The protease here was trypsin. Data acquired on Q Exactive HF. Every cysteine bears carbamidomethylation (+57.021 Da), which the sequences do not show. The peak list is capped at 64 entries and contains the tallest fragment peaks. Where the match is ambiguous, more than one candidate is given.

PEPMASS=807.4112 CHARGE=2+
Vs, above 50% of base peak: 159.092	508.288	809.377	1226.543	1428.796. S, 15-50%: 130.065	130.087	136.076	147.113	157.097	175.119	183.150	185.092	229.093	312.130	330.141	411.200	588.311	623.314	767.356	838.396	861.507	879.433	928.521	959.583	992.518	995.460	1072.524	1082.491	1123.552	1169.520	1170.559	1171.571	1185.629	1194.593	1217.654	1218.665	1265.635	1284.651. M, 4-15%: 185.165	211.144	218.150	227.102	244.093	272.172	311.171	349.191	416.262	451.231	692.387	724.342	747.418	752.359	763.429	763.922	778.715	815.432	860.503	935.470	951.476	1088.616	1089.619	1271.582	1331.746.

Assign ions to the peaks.
y1 (147.113) | y2 (218.150) | y3 (349.191) | y9 (935.470) | y10 (1072.524) | b2 (229.093) | b3 (330.141) | b8 (879.433) | b9 (992.518) | b10 (1123.552) | b11 (1194.593) | b12 (1265.635) | y1-NH3 (130.087) | b3-H2O (312.130) | b4-H2O (411.200) | int IHEA (451.231)

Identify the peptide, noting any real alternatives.
NNTVIHEALMAAMAK
Est. probability: 99%